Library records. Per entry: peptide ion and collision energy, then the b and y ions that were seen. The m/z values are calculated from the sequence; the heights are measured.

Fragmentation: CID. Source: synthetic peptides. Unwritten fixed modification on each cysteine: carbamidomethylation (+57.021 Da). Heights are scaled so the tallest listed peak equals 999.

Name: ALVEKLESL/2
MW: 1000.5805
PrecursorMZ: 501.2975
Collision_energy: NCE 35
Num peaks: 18
185.128 290 b2
219.134 170 y2
284.197 140 b3
327.713 40 b6 2+
348.177 20 y3
392.234 20 b7 2+
409.237 639 y7 2+
413.239 120 b4
435.750 999 b8 2+
461.261 40 y4
465.779 40 y8 2+
541.334 30 b5
589.356 140 y5
654.419 50 b6
718.398 500 y6
783.461 310 b7
817.467 929 y7
870.493 160 b8

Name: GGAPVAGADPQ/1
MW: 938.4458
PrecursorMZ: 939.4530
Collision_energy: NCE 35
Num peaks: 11
359.156 20 y3
382.208 40 b5
453.246 80 b6
487.215 50 y5
510.267 40 b7
558.252 250 y6
581.304 190 b8
696.331 999 b9
754.373 310 y8
793.384 30 b10
825.410 40 y9

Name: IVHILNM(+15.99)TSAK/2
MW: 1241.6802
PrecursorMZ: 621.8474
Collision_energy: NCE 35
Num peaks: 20
288.697 10 b5 2+
305.182 10 y3
350.219 190 b3
390.700 30 y7 2+
406.230 20 y4
463.303 120 b4
515.771 999 y9 2+
548.795 20 b10 2+
553.265 20 y5
565.305 80 y10 2+
576.387 100 b5
667.308 140 y6
690.430 10 b6
780.392 350 y7
837.465 20 b7
893.476 220 y8
938.513 20 b8
1025.545 20 b9
1030.535 70 y9
1096.582 30 b10

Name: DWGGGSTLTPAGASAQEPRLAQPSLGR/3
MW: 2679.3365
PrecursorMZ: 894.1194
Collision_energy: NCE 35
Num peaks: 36
302.114 10 b2
359.135 10 b3
416.156 20 b4
473.178 40 b5
529.309 20 y5
547.825 60 y10 2+
560.210 30 b6
612.346 20 y11 2+
661.258 40 b7
676.376 10 y12 2+
711.894 50 y13 2+
728.405 20 y7
755.410 70 y14 2+
774.342 140 b8
790.929 30 y15 2+
819.440 460 y16 2+
841.489 20 y8
875.389 190 b9
903.484 999 y18 2+
954.008 849 y19 2+
976.977 10 b20 2+
997.590 10 y9
1010.550 360 y20 2+
1012.495 20 b21 2+
1043.479 20 b11
1061.074 330 y21 2+
1076.525 20 b22 2+
1094.643 30 y10
1100.501 10 b12
1104.590 110 y22 2+
1133.101 100 y23 2+
1161.612 100 y24 2+
1171.538 20 b13
1190.122 210 y25 2+
1223.686 10 y11
1258.570 10 b14

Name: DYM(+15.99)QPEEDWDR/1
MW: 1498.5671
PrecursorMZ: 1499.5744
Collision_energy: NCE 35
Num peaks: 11
476.225 237 y3
591.252 100 y4
720.295 137 y5
909.329 12 b7
946.390 100 y7
1024.356 12 b8
1074.449 37 y8
1210.436 50 b9
1221.484 37 y9
1325.463 50 b10
1384.547 999 y10